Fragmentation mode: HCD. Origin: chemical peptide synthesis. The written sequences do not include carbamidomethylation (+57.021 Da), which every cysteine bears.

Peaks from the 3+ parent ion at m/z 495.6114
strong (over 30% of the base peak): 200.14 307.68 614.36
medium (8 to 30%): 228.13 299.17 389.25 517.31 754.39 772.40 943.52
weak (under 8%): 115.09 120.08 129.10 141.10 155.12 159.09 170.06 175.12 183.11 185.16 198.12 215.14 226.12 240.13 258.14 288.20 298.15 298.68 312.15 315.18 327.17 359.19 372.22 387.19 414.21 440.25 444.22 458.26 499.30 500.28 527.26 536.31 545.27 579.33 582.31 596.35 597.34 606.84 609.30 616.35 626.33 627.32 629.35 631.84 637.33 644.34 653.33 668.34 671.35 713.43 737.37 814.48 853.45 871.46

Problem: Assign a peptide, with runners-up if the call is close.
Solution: NIWKETVPQTLR, secure, 99%

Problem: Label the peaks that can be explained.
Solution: 159.09 = imm W; 175.12 = y1; 198.12 = internal PQ-CO; 200.14 = a2; 215.14 = internal TL; 226.12 = internal PQ; 228.13 = b2; 240.13 = internal KE-H2O; 258.14 = internal KE; 288.20 = y2; 298.68 = y5-H2O 2+; 299.17 = y5-NH3 2+; 307.68 = y5 2+; 315.18 = internal WK; 327.17 = internal PQT; 359.19 = internal KET; 372.22 = y3-NH3; 389.25 = y3; 414.21 = b3; 440.25 = internal PQTL; 444.22 = internal WKE; 458.26 = internal KETV; 499.30 = y4-H2O; 500.28 = y4-NH3; 517.31 = y4; 536.31 = y9 2+; 545.27 = internal WKET; 596.35 = y5-H2O; 597.34 = y5-NH3; 614.36 = y5; 629.35 = y10 2+; 653.33 = b5-H2O; 671.35 = b5; 713.43 = y6; 754.39 = b6-H2O; 772.40 = b6; 814.48 = y7; 853.45 = b7-H2O; 871.46 = b7; 943.52 = y8

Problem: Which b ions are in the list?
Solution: b2, b3, b5, b6 and b7.

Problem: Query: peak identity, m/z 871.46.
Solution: Ion b7 is the peak at m/z 871.46: the first 7 residues (NIWKETV), charge 1+.

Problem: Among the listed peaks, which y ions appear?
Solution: y1, y2, y3, y4, y5, y6, y7, y8, y9 and y10.

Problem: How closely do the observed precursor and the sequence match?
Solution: Calculated m/z 495.6122 implies an error of -1.6 ppm.